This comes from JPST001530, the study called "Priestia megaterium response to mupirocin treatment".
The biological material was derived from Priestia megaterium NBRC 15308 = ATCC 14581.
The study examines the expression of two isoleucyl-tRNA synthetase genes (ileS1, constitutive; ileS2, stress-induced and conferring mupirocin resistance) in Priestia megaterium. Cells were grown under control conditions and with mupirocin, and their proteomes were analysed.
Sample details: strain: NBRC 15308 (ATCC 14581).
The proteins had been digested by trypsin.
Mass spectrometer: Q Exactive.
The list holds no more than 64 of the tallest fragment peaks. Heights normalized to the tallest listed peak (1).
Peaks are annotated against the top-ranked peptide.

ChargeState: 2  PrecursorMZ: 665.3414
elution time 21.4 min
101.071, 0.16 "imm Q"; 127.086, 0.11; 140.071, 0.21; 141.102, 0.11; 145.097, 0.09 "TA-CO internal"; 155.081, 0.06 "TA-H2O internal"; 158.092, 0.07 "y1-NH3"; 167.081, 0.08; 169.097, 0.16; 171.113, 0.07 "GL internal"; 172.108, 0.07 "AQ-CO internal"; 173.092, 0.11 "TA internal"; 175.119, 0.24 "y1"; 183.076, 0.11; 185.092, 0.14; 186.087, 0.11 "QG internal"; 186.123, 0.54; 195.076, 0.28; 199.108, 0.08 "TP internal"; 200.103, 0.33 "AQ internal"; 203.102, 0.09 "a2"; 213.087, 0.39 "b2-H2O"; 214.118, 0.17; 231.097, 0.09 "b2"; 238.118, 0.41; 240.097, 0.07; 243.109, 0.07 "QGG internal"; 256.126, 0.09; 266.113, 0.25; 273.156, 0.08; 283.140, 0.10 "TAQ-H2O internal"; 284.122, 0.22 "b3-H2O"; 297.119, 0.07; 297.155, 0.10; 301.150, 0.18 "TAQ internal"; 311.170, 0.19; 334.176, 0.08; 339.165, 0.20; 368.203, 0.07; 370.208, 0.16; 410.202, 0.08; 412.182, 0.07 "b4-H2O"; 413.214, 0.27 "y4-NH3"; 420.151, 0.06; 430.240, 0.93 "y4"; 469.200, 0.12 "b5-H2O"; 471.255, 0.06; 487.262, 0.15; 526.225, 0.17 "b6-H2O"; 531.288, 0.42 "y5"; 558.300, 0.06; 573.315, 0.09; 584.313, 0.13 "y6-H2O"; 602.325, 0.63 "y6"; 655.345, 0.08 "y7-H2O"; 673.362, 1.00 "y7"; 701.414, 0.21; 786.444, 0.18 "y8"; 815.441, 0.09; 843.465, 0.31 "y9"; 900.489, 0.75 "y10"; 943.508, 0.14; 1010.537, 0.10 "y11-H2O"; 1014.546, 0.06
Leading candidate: ETAQGGLAATPTGR (99%)
Mods: none
Elemental formula: C54H92N18O21
Explained intensity: 62%
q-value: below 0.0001
From protein: L-serine dehydratase (sdaAA, A0A0B6AWW2)
Position in protein: 267-280